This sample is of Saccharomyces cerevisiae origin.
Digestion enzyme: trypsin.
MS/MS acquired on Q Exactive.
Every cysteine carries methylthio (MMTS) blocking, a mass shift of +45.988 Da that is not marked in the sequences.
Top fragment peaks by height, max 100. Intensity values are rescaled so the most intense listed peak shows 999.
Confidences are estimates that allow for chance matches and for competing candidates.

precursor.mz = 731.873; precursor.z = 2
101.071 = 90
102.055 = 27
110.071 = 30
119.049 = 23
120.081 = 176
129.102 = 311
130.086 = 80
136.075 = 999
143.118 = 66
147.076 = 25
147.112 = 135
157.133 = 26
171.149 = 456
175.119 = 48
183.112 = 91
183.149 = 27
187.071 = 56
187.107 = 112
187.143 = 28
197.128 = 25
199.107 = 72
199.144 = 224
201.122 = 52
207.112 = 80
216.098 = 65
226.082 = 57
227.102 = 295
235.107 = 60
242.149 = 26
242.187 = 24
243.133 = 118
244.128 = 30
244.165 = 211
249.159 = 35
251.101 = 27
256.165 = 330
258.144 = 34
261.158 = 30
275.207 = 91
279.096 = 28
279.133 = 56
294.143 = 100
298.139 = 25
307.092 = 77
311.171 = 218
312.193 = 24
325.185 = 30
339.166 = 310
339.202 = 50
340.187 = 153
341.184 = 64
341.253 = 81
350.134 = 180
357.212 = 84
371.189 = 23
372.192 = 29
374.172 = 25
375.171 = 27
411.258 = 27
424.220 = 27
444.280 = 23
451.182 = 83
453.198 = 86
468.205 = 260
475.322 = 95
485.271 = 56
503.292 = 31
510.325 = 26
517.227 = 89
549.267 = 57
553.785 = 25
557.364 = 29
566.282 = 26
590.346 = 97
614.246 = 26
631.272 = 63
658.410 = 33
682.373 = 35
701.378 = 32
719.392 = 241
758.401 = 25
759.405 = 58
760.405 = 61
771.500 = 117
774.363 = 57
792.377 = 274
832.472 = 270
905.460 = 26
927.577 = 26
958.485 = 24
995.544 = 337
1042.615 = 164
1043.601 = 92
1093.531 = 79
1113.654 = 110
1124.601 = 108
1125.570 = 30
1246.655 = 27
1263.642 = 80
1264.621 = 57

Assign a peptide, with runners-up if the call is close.
[-17.0265]-QNLEYLEDSLKK (confidence 99%)

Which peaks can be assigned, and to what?
imm. Q at 101.07, imm. E at 102.06, y1-H2O at 129.10, y1-NH3 at 130.09, imm. Y at 136.08, y1 at 147.11, b2 at 226.08, y2 at 275.21, a3 at 311.17, b3 at 339.17, b4-NH3 at 451.18, b4 at 468.21, y4 at 475.32, y9-H2O 2+ at 553.79, y5 at 590.35, b5-NH3 at 614.25, b5 at 631.27, y6-H2O at 701.38, y6 at 719.39, y7 at 832.47, y8 at 995.54, y9 at 1124.60

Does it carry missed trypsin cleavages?
The sequence shows 1: after K11.

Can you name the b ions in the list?
b2, b3, b4 and b5.

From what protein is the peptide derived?
Protein kinase C-like 1 (PKC1, P24583), residues 49 to 60.

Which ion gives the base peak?
The peak at m/z 136.075 comes from imm. Y, that is, the immonium ion of tyrosine.